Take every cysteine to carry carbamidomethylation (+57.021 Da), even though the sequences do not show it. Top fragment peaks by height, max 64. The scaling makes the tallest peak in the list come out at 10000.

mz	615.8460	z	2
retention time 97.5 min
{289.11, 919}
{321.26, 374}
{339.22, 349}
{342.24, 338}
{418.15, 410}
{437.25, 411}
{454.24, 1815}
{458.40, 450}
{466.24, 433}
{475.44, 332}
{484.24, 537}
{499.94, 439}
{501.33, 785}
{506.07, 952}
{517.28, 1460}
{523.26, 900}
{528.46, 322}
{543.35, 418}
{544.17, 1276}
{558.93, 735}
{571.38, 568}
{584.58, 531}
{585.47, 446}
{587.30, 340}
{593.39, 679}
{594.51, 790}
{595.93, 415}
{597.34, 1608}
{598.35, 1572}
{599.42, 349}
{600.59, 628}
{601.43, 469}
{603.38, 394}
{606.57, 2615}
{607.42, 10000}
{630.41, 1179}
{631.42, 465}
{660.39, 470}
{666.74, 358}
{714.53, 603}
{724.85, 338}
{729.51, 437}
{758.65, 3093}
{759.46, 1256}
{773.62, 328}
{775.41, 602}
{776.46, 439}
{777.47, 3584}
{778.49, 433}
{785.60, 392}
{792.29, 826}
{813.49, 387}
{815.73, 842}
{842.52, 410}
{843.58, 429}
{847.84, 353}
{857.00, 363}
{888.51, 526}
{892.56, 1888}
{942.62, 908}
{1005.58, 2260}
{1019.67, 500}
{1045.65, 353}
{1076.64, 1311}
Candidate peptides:
1. [+26.0157]-KAIDFLVENR (probable)
PTMs: an acetaldehyde adduct on the N-terminus | Calculated monoisotopic mass: 1229.6768 Da | Precursor error: +0.5 ppm | Matched intensity: 31% | Backbone bonds with an ion: 8 of 9 | Source protein: Trigger factor (tig, P80698) | Location: 415-424 | Precursor neutral mass: 1229.677 Da | Residues whose order the peaks leave open: N9-R10
Matched peaks:
{289.11, 919} "y2"
{321.26, 374} "b3-H2O"
{339.22, 349} "b3"
{342.24, 338} "n/a"
{418.15, 410} "y3"
{437.25, 411} "b4-NH3"
{454.24, 1815} "b4"
{458.40, 450} "n/a"
{466.24, 433} "n/a"
{475.44, 332} "n/a"
{484.24, 537} "n/a"
{499.94, 439} "n/a"
{501.33, 785} "n/a"
{506.07, 952} "n/a"
{517.28, 1460} "y4"
{523.26, 900} "n/a"
{528.46, 322} "n/a"
{543.35, 418} "n/a"
{544.17, 1276} "n/a"
{558.93, 735} "n/a"
{571.38, 568} "n/a"
{584.58, 531} "n/a"
{585.47, 446} "n/a"
{587.30, 340} "n/a"
{593.39, 679} "n/a"
{594.51, 790} "n/a"
{595.93, 415} "n/a"
{597.34, 1608} "n/a"
{598.35, 1572} "n/a"
{599.42, 349} "n/a"
{600.59, 628} "n/a"
{601.43, 469} "n/a"
{603.38, 394} "n/a"
{606.57, 2615} "n/a"
{607.42, 10000} "n/a"
{630.41, 1179} "y5"
{631.42, 465} "y5 M+1"
{660.39, 470} "n/a"
{666.74, 358} "n/a"
{714.53, 603} "b6"
{724.85, 338} "n/a"
{729.51, 437} "n/a"
{758.65, 3093} "n/a"
{759.46, 1256} "n/a"
{773.62, 328} "n/a"
{775.41, 602} "n/a"
{776.46, 439} "n/a"
{777.47, 3584} "y6"
{778.49, 433} "y6 M+1"
{785.60, 392} "n/a"
{792.29, 826} "n/a"
{813.49, 387} "b7"
{815.73, 842} "n/a"
{842.52, 410} "n/a"
{843.58, 429} "n/a"
{847.84, 353} "n/a"
{857.00, 363} "n/a"
{888.51, 526} "n/a"
{892.56, 1888} "y7"
{942.62, 908} "b8"
{1005.58, 2260} "y8"
{1019.67, 500} "n/a"
{1045.65, 353} "n/a"
{1076.64, 1311} "y9"

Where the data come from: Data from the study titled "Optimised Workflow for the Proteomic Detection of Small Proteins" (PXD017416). Sample species: Bacillus subtilis subsp. subtilis str. 168. Conditions of this sample: strain: 168 trp+; material: cells; extract: trypsin digest; method: LTQ Orbitrap Elite, CID. For digestion, trypsin was used. Dissociation method: CID. Fragment tolerance: 0.5 m/z.